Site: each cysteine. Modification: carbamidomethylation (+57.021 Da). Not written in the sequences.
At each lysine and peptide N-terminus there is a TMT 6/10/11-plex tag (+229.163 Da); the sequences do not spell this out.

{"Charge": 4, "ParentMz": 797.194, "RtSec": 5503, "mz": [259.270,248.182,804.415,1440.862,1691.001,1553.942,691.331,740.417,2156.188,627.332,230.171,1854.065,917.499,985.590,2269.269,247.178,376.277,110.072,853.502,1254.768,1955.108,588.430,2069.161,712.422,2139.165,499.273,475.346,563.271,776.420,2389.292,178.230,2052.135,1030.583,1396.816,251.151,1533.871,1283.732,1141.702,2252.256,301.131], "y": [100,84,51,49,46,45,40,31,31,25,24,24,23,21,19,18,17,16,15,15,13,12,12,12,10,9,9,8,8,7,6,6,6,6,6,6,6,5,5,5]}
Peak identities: imm. H at 110.072 | cleaved tag at 230.171 | internal-HL at 251.151 | internal-YH at 301.131 | y_1 at 376.277 | y_2 at 475.346 | b_3-CH4SO at 499.273 | b_3 at 563.271 | y_3 at 588.430 | b_5-CH4SO at 627.332 | b_5 at 691.331 | y_10-NH3++ at 712.422 | b_6-CH4SO at 740.417 | a_6 at 776.420 | b_6 at 804.415 | b_7-CH4SO at 853.502 | b_7 at 917.499 | y_7 at 985.590 | b_8 at 1030.583 | y_8 at 1141.702 | y_9 at 1254.768 | y_10 at 1440.862 | y_11 at 1553.942 | y_12 at 1691.001 | y_13 at 1854.065 | y_14 at 1955.108 | y_15-NH3 at 2052.135 | y_15 at 2069.161 | y_16-NH3 at 2139.165 | y_16 at 2156.188 | y_17-NH3 at 2252.256 | y_17 at 2269.269
Top hit: AM[Oxidation]DAGIILSNTYHLWLRPGQDIVK, 99%
Theoretical neutral mass: 3184.7473 Da
Backbone bonds with an ion: 17 of 23
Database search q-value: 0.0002
Source protein: Queuine tRNA-ribosyltransferase (tgt, O32053)
Organism: Bacillus subtilis
Stretches of unproven order: A1-D3, A4-G5, P18-D21

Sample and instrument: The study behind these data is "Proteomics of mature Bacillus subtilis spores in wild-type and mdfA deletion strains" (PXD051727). The analysed material came from Bacillus subtilis PY79. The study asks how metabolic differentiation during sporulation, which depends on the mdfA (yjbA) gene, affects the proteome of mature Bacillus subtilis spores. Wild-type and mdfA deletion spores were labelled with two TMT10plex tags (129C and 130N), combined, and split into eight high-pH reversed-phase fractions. Recorded for this sample: strain: PY79; material: mature spores; extract: high pH reversed-phase peptide fraction; fraction: 8. The digesting enzyme was trypsin. Spectra from Orbitrap Fusion.